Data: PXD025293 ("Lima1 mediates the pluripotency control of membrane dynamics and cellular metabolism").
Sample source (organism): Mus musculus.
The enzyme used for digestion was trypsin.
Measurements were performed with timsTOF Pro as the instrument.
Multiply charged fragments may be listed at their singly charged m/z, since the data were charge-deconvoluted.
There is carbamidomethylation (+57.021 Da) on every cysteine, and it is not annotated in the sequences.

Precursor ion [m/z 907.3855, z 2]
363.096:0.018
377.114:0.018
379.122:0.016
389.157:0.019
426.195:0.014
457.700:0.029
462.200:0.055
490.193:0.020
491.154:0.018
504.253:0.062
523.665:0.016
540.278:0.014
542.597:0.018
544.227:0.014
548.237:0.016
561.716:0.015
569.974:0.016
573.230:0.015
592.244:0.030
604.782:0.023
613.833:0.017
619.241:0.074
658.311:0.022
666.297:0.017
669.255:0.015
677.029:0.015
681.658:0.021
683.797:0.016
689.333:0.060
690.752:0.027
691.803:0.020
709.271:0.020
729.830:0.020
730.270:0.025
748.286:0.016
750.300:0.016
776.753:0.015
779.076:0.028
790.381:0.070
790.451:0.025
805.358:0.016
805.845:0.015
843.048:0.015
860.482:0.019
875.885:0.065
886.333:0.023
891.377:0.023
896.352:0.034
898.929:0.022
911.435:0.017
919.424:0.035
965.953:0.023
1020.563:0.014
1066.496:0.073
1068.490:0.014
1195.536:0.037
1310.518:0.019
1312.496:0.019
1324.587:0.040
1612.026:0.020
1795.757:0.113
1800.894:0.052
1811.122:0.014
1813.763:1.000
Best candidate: GM[Oxidation]DGIEEFETGQGGSQR (confident)
Calculated monoisotopic mass: 1812.7585 Da
Error: -1.1 ppm
Share of listed intensity explained: 60%
Cleavages seen: 9 of 16
Protein's organism: Mus musculus
Neutral mass: 1812.756 Da
Order taken from the database: G1-M2, D3-G4, G11-Q12, G13-R17
Fragment assignments: 504.25 -> y5 | 689.33 -> y7 +GQ | 790.38 -> y8 +T | 919.42 -> y9 +E | 1066.50 -> y10 +F | 1195.54 -> y11 +E | 1324.59 -> y12 +E | 805.36 -> y15^2+ +DGI | 377.11 -> b4 | 490.19 -> b5 +I | 619.24 -> b6 +E | 748.29 -> b7 +E | 1310.52 -> b12 | 730.27 -> b7-18 | 462.20 -> a5 | 1813.76 -> precursor